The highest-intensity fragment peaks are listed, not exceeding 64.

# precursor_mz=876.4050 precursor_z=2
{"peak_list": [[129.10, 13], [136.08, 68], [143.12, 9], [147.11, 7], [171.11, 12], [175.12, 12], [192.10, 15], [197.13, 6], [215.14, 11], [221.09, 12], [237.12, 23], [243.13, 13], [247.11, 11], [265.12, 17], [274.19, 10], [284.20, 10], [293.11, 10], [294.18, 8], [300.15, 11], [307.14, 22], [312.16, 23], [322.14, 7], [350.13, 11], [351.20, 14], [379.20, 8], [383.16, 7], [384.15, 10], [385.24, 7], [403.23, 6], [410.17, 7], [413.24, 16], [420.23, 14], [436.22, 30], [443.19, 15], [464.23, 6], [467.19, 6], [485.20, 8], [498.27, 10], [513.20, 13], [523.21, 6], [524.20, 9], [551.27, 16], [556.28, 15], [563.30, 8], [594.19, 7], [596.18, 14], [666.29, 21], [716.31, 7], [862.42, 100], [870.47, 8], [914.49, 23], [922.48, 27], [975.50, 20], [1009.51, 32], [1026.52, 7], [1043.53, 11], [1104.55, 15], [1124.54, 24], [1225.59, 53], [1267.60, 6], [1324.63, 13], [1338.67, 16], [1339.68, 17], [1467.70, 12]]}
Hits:
1) YTYGYEIPVDMLC(cam)K, 99%
Formula: C80H118N16O24S2
Calculated mass: 1750.7946 Da
Share of listed intensity explained: 49%
Protein match: Proteasome subunit alpha type (MEDL_52986, A0A8S3UDH9)
Taxon: Mytilus edulis
Neutral mass: 1750.795 Da
Assignments: 129.10 y1-H2O+, 136.08 imm. Y, 147.11 y1+, 237.12 a2+, 247.11 b2-H2O+, 265.12 b2+, 307.14 y2+, 312.16 internal PVD, 322.14 internal TYG, 350.13 internal GYE, 384.15 internal YGY, 410.17 b3-H2O+, 420.23 y3+, 443.19 internal PVDM, 467.19 b4-H2O+, 485.20 b4+, 513.20 internal YGYE, 551.27 y4+, 556.28 internal PVDML, 666.29 y5+, 716.31 internal PVDMLC(cam), 862.42 y7+, 975.50 y8+, 1104.55 y9+, 1267.60 y10+, 1324.63 y11+
Apparently also in the isolation window: IGIEITDSPYVVASMR/2 at m/z 875.96, with 171.11 b2+, 175.12 y1+, 284.20 b3+, 413.24 b4+, 464.23 y4+, 563.30 y5+, 922.48 y8+, 1009.51 y9+, 1124.54 y10+, 1225.59 y11+, 1338.67 y12+

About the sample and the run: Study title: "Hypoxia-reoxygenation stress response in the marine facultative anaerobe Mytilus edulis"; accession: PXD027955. Species of origin: Mytilus edulis. Sample details: material: digestive gland mitochondria; extract: phosphoprotein enrichment; treatment: hypoxia-reoxygenation (10 min anoxia, 15 min reoxygenation). Peptides were generated by digestion with trypsin. Tandem mass spectra were obtained on Q Exactive.